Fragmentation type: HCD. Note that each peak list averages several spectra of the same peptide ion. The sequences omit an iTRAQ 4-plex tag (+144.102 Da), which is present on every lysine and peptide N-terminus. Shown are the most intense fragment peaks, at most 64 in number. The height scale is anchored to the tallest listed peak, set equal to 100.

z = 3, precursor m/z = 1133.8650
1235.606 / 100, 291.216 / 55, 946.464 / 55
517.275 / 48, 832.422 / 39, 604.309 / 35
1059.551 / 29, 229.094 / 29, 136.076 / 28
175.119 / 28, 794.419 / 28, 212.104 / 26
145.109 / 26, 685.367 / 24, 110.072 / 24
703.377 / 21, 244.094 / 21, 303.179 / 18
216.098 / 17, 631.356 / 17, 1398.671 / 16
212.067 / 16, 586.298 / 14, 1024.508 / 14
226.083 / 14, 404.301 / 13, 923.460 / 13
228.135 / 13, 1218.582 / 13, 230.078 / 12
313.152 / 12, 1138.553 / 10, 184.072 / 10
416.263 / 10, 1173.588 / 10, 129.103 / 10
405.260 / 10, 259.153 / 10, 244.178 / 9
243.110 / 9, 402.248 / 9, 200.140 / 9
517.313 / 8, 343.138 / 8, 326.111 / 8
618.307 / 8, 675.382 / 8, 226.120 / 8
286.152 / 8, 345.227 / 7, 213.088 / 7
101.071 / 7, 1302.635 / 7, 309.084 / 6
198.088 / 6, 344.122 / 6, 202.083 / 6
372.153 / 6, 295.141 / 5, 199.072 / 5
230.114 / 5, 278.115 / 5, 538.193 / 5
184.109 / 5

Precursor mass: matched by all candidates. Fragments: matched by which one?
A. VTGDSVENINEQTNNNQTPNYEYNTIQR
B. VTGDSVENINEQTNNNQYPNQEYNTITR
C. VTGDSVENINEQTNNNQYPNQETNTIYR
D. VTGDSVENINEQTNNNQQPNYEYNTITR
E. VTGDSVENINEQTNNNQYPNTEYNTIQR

E
Totals of matched b and y ions: 20 for A, 17 for B, 17 for C, 13 for D and 23 for E.

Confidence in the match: 0.99
Fragment matches: 101.071 -> imm Q, 136.076 -> imm Y, 145.109 -> whole tag, 175.119 -> y1, 184.109 -> PN-CO internal, 198.088 -> TN-H2O internal, 200.140 -> NI-CO internal, 212.104 -> PN internal, 216.098 -> TN internal, 226.083 -> EN-H2O internal, 228.135 -> NI internal, 229.094 -> NN internal, 230.114 -> QT internal, 243.110 -> NQ internal, 244.094 -> EN internal, 244.178 -> b1, 278.115 -> YN internal, 286.152 -> y2-NH3, 295.141 -> PNT-H2O internal, 303.179 -> y2, 313.152 -> PNT internal, 343.138 -> NNN internal, 345.227 -> b2, 372.153 -> NEQ internal, 402.248 -> b3, 416.263 -> y3, 517.275 -> b4, 517.313 -> y4, 586.298 -> b5-H2O, 604.309 -> b5, 618.307 -> y10²⁺, 631.356 -> y5, 675.382 -> a6, 685.367 -> b6-H2O, 703.377 -> b6, 794.419 -> y6, 832.422 -> b7, 923.460 -> y7, 946.464 -> b8, 1024.508 -> y8, 1059.551 -> b9, 1138.553 -> y9, 1173.588 -> b10, 1218.582 -> y10-NH3, 1235.606 -> y10, 1302.635 -> b11, 1398.671 -> y11